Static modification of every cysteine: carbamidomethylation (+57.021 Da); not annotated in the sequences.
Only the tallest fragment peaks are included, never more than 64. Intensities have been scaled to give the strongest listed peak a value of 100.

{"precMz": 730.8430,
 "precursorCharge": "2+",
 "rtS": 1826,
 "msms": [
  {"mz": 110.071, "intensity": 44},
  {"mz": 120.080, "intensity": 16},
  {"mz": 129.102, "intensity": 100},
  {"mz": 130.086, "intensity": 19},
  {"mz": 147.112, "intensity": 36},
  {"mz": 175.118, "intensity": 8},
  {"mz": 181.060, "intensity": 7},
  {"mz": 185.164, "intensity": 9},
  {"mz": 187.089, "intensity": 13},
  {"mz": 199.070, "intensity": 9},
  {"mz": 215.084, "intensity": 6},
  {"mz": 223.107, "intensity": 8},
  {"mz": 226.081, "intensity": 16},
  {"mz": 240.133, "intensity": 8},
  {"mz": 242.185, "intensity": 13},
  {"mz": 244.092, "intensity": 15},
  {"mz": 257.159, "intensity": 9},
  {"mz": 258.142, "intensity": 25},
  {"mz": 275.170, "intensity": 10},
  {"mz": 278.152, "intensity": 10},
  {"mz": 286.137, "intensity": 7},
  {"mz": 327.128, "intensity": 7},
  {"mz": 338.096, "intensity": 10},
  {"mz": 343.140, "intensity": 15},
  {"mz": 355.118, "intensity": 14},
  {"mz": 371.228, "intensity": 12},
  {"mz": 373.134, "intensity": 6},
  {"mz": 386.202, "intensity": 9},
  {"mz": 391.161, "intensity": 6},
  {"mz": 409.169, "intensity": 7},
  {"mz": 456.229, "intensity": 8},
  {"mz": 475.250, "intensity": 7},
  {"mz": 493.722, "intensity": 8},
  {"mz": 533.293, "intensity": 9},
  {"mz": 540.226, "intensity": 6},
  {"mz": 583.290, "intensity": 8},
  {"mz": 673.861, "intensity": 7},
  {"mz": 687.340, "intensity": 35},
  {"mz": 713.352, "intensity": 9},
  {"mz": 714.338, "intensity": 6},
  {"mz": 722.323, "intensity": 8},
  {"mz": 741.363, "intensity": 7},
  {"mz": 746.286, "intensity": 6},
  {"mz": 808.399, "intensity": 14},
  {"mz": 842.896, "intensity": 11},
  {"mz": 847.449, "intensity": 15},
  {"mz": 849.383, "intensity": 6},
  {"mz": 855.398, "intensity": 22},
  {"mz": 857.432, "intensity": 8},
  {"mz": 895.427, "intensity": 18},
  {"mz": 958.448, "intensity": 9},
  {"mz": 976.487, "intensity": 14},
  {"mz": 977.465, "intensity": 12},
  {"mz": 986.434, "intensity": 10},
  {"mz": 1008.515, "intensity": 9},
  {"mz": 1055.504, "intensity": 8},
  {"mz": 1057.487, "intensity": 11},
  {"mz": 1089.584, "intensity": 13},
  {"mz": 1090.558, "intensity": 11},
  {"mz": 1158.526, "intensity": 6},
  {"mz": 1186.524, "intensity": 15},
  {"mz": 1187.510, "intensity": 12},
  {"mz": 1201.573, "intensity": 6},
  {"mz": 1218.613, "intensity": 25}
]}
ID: M[Oxidation]IQIQE[Dehydrated]NMAEQK
Confidence: 40%
Runners-up: MIQIQE[Dehydrated]NM[Oxidation]AEQK (prob. 20%)
Positional isomers that this scan does not fully resolve.
Observed mass: 1459.671 Da
Fragment ions for the first candidate: y1 +K (147.112), y2 +Q (275.170), y4 +AE (475.250), b6 (741.363), b7 +N (855.398), b8 +M (986.434), b9 +A (1057.487), b10 +E (1186.524), y1-18 (129.102), y1-17 (130.086), y2-18 (257.159), y2-17 (258.142), y3-18 (386.202), a8 (958.448), a10 (1158.526), precursor-17^2+ (722.323)

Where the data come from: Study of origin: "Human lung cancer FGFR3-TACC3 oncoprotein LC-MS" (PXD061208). Origin (species): Homo sapiens. Recorded for this sample: strain: A549; material: cell lysate immunoprecipitate; genotype: FGFR3 overexpression; extract: anti-FLAG immunoprecipitation. Digestion of the proteins employed trypsin. Setup: Orbitrap Exploris 480, HCD.